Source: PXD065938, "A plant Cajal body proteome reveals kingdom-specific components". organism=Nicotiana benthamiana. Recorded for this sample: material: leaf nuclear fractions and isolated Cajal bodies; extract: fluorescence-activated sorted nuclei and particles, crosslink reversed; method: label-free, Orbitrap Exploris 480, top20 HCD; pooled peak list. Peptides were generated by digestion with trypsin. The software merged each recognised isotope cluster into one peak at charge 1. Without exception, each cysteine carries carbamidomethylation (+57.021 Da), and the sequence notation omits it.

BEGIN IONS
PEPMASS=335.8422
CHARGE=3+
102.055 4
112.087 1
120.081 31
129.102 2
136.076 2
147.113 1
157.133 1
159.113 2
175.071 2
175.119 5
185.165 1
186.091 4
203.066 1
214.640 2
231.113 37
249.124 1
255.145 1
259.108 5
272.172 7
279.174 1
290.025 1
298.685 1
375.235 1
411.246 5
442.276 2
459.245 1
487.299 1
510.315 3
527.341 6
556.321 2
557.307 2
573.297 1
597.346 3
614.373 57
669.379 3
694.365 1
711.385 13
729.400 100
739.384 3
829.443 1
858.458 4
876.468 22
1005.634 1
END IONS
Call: EVFDSRPR
Confidence: 0.75
Lower-ranked matches: EFVDSRPR, 0.10
The order of two neighbouring residues is in doubt.
Observed mass: 1004.505 Da
Ions assigned (best match): 120.081 [Imm-F]; 876.468 [y7]; 272.172 [y2]; 411.246 [y3-NH3]; 175.119 [y1]; 858.458 [y7-H2O]; 102.055 [a1]; 214.640 [y3++]; 112.087 [Imm-R-NH3]; 255.145 [y2-NH3]